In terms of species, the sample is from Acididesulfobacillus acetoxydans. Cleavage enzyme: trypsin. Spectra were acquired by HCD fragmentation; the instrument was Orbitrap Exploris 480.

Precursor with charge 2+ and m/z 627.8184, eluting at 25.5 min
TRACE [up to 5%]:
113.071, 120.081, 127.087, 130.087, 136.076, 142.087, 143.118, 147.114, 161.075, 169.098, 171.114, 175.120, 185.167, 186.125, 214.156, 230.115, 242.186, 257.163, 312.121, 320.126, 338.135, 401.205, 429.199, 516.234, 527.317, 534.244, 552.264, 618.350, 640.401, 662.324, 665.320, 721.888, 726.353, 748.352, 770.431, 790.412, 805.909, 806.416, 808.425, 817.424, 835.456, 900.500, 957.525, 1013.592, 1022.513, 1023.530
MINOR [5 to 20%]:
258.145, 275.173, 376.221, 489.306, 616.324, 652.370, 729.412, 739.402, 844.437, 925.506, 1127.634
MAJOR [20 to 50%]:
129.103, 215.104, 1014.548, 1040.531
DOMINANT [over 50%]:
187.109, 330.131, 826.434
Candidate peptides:
#1 DVDVSSYLTQK 99%
Chemical formula: C54H87N13O21
Theoretical neutral mass: 1253.6139 Da
Precursor error: +6.6 ppm
Explained intensity: 73%
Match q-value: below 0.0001
From protein: Inosine-5'-monophosphate dehydrogenase (guaB, A0A8S0VY11)
Protein's organism: Acididesulfobacillus acetoxydans
Interpreted peaks: 147.114: y1, 275.173: y2, 376.221: y3, 489.306: y4, 652.370: y5, 739.402: y6, 826.434: y7, 925.506: y8, 1040.531: y9, 215.104: b2, 330.131: b3, 429.199: b4, 516.234: b5, 129.103: y1-H2O, 130.087: y1-NH3, 257.163: y2-H2O, 258.145: y2-NH3, 808.425: y7-H2O, 1022.513: y9-H2O, 312.121: b3-H2O, 187.109: a2, 401.205: a4, 230.115: int TQ, 320.126: int SSY-H2O, 338.135: int SSY, 136.076: immonium Y
Likely interfering peptide: KLGLDIPMNVR [z=2] - 175.120: y1, 242.186: b2, 616.324: y5, 729.412: y6, 844.437: y7, 957.525: y8, 1014.548: y9, 1127.634: y10